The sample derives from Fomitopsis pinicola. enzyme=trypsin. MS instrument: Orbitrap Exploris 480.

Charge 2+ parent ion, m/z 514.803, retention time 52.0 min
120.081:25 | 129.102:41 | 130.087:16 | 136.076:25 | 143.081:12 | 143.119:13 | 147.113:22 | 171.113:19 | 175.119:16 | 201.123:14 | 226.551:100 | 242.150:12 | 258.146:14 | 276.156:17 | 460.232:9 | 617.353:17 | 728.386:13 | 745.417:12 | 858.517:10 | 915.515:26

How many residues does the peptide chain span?
It has 9 residues.

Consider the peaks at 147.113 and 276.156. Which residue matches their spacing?
The spacing of 129.043 matches glutamate (E), whose residue mass is 129.043.

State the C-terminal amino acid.
K (lysine).

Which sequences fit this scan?
IGLQLVEEK
P(correct): 99%
Also possible: none

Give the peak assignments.
- 147.11: y_1+
- 276.16: y_2+
- 617.35: y_5+
- 745.42: y_6+
- 915.52: y_8+
- 171.11: b_2+
- 129.10: y_1-H2O+
- 130.09: y_1-NH3+
- 258.15: y_2-H2O+
- 728.39: y_6-NH3+
- 143.12: a_2+

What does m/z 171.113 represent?
The peak at m/z 171.113 belongs to b_2+, i.e. the first 2 residues (IG), charge 1+.

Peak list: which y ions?
y1, y2, y5, y6 and y8.